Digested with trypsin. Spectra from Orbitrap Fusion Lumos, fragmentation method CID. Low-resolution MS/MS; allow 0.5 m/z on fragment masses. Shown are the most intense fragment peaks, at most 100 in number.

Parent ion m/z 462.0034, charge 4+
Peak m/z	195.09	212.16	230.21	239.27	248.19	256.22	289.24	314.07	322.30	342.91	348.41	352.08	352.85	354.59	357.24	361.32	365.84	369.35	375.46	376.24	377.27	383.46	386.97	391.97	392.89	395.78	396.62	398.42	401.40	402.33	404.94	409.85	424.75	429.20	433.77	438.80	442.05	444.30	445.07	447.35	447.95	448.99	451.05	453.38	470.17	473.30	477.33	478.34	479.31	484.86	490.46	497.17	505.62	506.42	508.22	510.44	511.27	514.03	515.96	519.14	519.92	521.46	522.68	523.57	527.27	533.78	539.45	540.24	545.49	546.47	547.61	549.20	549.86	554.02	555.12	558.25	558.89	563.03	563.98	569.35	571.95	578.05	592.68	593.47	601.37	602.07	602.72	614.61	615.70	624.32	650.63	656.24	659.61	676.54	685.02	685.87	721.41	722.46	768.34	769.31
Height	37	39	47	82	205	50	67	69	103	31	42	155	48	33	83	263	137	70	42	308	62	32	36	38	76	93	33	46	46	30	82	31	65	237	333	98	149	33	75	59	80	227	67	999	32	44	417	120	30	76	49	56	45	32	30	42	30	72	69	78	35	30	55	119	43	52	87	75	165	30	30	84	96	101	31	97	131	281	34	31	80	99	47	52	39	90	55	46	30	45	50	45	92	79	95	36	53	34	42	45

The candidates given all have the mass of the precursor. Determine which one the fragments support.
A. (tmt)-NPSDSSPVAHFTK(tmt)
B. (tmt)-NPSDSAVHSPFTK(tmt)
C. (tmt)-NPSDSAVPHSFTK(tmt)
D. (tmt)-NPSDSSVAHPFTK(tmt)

B fits best. Matched b and y ions per candidate: 9 for A, 17 for B, 13 for C and 12 for D.

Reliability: near certain, 99%
Interpreted peaks: y2^2+ at 239.27, y4^2+ at 361.32, y1 at 376.24, y1 M+1 at 377.27, y5^2+ at 404.94, y2 at 477.33, y2 M+1 at 478.34, b9-H2O^2+ at 554.02, y8^2+ at 558.25, b9^2+ at 563.03, y9^2+ at 602.07, y3 at 624.32, y10^2+ at 659.61, b11^2+ at 685.02, y4 at 721.41